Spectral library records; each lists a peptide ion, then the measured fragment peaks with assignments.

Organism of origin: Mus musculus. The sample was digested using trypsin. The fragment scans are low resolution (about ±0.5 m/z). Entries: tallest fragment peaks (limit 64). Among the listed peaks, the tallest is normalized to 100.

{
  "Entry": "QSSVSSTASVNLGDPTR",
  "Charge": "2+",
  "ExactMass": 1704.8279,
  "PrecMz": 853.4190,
  "peak_list": {"140.97": 26,"175.14": [23, "y1"],"199.12": [17, "b2-NH3"],"216.00": [19, "b2"],"227.17": 30,"245.09": 21,"268.06": 17,"356.16": [26, "y3-NH3"],"357.20": 18,"373.22": [100, "y3"],"440.26": 19,"441.35": 17,"443.22": 17,"457.20": 19,"471.25": [19, "b5-H2O or y4-NH3"],"474.62": 17,"497.30": 20,"500.37": 33,"511.21": 18,"522.39": 17,"526.14": 18,"545.47": [19, "y5"],"572.17": 22,"586.15": 17,"606.18": 32,"614.64": 28,"626.84": 20,"628.45": 27,"629.52": 20,"631.36": 17,"644.77": 19,"649.87": 17,"658.48": [26, "y6"],"663.25": 19,"664.53": 17,"670.94": 19,"671.94": 20,"676.91": 22,"679.62": 20,"684.28": 18,"685.48": 26,"700.17": 18,"705.91": 17,"720.96": 20,"734.46": 20,"746.12": [18, "y15^2"],"747.50": 18,"754.43": [17, "y7-H2O"],"755.44": [20, "y7-NH3"],"772.60": [36, "y7"],"791.39": 22,"799.26": 18,"817.44": [18, "b9-H2O"],"871.55": [20, "y8"],"919.35": 22,"930.56": 17,"932.30": 17,"958.47": [31, "y9"],"959.57": [22, "y9+i"],"1029.64": [25, "y10"],"1130.81": [25, "y11"],"1188.70": 18,"1217.67": [26, "y12"],"1304.72": [46, "y13"]}
}
Match probability: 99%

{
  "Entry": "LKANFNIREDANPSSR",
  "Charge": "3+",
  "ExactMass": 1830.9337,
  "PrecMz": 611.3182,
  "peak_list": {"175.19": 7,"186.10": 3,"187.16": 5,"197.15": 4,"215.18": 5,"221.14": 7,"226.16": 5,"228.14": 4,"242.18": [4, "b2"],"244.17": [3, "y2-H2O"],"285.11": 3,"299.11": 4,"355.10": 16,"356.12": 17,"357.07": 10,"372.23": 4,"420.17": 3,"429.34": 4,"446.27": [4, "y4"],"453.63": 3,"476.45": 3,"482.13": 3,"499.38": 3,"500.55": 3,"516.19": 3,"518.23": 3,"544.49": 3,"556.46": 4,"558.43": 3,"559.55": 3,"568.13": 9,"569.09": 4,"570.09": 4,"572.88": [3, "y10^2"],"574.01": [18, "y15^3"],"575.77": 3,"584.87": 4,"591.11": 4,"593.66": 6,"596.41": 3,"597.14": 3,"600.46": 4,"602.32": 3,"606.27": 4,"629.95": [5, "y11^2"],"631.32": [9, "y6"],"691.58": 3,"703.53": [8, "y12^2"],"704.41": 4,"751.74": 5,"752.60": 8,"760.66": [24, "y13^2"],"761.51": 7,"786.77": 3,"787.58": 6,"796.11": [100, "y14^2"],"796.92": 31,"851.57": 7,"860.19": [12, "y15^2"],"861.10": 5,"865.58": 4,"897.55": 4,"960.50": 4,"1145.60": 3}
}
Match probability: 99%

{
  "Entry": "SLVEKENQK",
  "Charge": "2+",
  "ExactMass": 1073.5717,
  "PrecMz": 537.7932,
  "peak_list": {"129.16": [20, "y1-H2O"],"130.14": 6,"147.12": [8, "y1"],"173.18": [100, "a2"],"174.13": 7,"185.15": 5,"201.15": [54, "b2"],"202.11": 4,"213.18": 4,"226.17": 4,"229.11": 6,"240.17": 9,"255.21": 3,"257.17": [3, "y2-H2O"],"258.20": [7, "y2-NH3"],"282.14": [4, "b3-H2O"],"299.08": 3,"300.21": [12, "b3"],"323.90": 4,"354.28": 4,"355.19": 4,"370.73": 3,"372.17": 7,"379.35": 6,"388.31": 5,"389.25": [12, "y3"],"390.25": [4, "y3+i"],"420.22": 3,"429.29": [5, "b4"],"437.91": [24, "y7^2"],"466.23": 6,"468.30": 3,"483.22": 5,"486.36": 4,"494.33": [8, "y8^2"],"500.35": [6, "y4-H2O"],"501.37": 6,"518.33": [16, "y4"],"519.40": [5, "y4+i"],"529.48": 5,"597.36": 5,"600.40": 4,"611.34": 3,"612.33": 3,"629.35": [10, "y5-NH3"],"646.45": [29, "y5"],"647.43": [10, "y5+i"],"711.45": 4,"728.49": 4,"729.47": 3,"733.39": 3,"740.45": 4,"741.45": 3,"746.45": 3,"757.46": [12, "y6-H2O"],"758.41": 10,"775.43": [46, "y6"],"776.45": [15, "y6+i"],"839.55": 3,"856.56": [4, "y7-H2O"],"857.49": [8, "y7-NH3"],"858.50": [4, "y7-NH3+i"],"874.54": [42, "y7"],"875.52": [17, "y7+i"]}
}
Match probability: 99%

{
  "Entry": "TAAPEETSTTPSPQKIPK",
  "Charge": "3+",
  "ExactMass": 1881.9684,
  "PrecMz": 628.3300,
  "peak_list": {"173.06": [100, "b2"],"174.07": 8,"177.09": 13,"185.15": 9,"199.16": 19,"226.15": [23, "b3-H2O or y2-H2O"],"227.10": 24,"244.19": [91, "y2 or b3"],"245.13": 10,"354.24": 23,"355.49": 18,"356.20": [36, "y6^2"],"357.26": [15, "y3"],"364.58": 7,"439.12": 11,"447.74": [18, "y8^2"],"457.21": 16,"463.26": 11,"467.35": [22, "y4-H2O"],"485.36": [7, "y4"],"526.39": 10,"538.32": 18,"541.61": 6,"547.49": [19, "y15^3"],"554.44": 6,"562.30": 12,"563.30": 11,"592.58": [7, "y11^2"],"609.36": 8,"633.37": 20,"634.33": 9,"651.45": 34,"652.44": 10,"661.42": 9,"662.39": 14,"698.62": [9, "y13-H2O^2"],"707.62": [10, "y13^2"],"710.50": [29, "y6"],"711.49": [12, "y6+i"],"728.40": 11,"733.48": 7,"734.61": 12,"772.06": [10, "y14^2"],"797.54": [8, "y7"],"820.62": [43, "y15^2 or b16^2"],"821.46": 15,"856.18": [12, "y16^2"],"876.57": [11, "y8-H2O"],"877.51": [19, "y8-NH3"],"894.64": [51, "y8"],"895.60": [21, "y8+i"],"964.57": 13,"995.58": [11, "y9"],"996.60": 9,"1021.54": 7,"1051.55": 15,"1096.71": [7, "y10"],"1183.74": [10, "y11"],"1184.71": [7, "y11+i"],"1284.78": [14, "y12"],"1285.72": [7, "y12+i"],"1396.78": [14, "y13-NH3"],"1397.71": [9, "y13-NH3+i"],"1467.79": 7}
}
Match probability: 99%

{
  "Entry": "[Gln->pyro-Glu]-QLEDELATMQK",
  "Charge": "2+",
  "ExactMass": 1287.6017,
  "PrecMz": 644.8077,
  "peak_list": {"157.16": 26,"159.11": 24,"175.11": 32,"183.06": 24,"185.14": 33,"197.10": [72, "a2"],"201.20": 22,"215.13": 29,"225.11": [44, "b2"],"227.07": 34,"240.07": 23,"244.18": 33,"245.11": 78,"258.17": 44,"260.15": 30,"262.10": 22,"272.15": 45,"275.16": [25, "y2"],"276.18": 35,"286.09": 26,"311.32": 23,"354.29": [37, "b3"],"356.10": 22,"374.28": 38,"385.21": 22,"406.31": [29, "y3"],"415.18": 25,"423.36": 29,"441.23": [30, "a4"],"469.25": [69, "b4"],"503.43": 23,"507.28": [68, "y4"],"528.34": 22,"544.46": 22,"547.31": 22,"549.76": 23,"578.40": [100, "y5"],"579.44": [41, "y5+i"],"580.41": 22,"595.57": 25,"598.34": [46, "b5"],"609.14": 22,"616.64": 26,"622.45": 27,"626.54": 40,"627.57": 31,"652.34": 36,"664.10": 32,"665.21": 25,"691.50": [61, "y6"],"692.49": [25, "y6+i"],"723.51": 36,"743.30": 25,"751.44": 48,"784.10": 22,"791.15": 25,"821.43": 22,"836.51": 23,"857.46": 23,"864.57": 45,"873.99": 23,"935.48": [38, "y8"],"936.65": [22, "y8+i"],"1011.52": 23}
}
Match probability: 99%